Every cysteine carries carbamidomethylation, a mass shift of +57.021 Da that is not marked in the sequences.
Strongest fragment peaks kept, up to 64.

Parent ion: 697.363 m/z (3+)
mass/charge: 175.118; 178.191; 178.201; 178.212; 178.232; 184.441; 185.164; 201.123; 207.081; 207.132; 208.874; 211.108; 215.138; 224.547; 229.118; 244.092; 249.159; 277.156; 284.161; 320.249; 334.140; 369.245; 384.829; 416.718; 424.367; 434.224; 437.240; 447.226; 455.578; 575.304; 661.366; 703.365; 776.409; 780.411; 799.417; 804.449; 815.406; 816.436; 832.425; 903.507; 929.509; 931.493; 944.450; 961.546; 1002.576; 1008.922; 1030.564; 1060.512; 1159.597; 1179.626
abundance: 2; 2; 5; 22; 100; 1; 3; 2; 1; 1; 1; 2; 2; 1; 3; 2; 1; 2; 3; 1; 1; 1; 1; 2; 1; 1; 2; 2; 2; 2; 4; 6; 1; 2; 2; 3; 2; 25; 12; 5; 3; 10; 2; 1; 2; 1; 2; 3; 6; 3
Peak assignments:
575.30	y5
703.37	y7
1060.51	y10
661.37	b5
832.43	b7
416.72	b7++
931.49	b8
1030.56	b9
1159.60	b10
815.41	b7-NH3
903.51	a8
1002.58	a9
Best hit: RYEIVNGVVEVEGAAEEVK (good, 90%)
Modifications: none; Elemental formula: C91H148N24O32; Explained intensity: 20%; Bonds covered: 7 of 18; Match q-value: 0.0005; Stretches of unproven order: R1-V5, N6-G7, V11-E12, G13-A14, A15-K19

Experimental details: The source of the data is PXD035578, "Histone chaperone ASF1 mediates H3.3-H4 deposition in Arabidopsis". Organism(s): Arabidopsis thaliana. Recorded for this sample: strain: Col-0; method: IP-MS, 140 min gradient, Orbitrap. The sample was digested using trypsin. The data were collected using HCD fragmentation.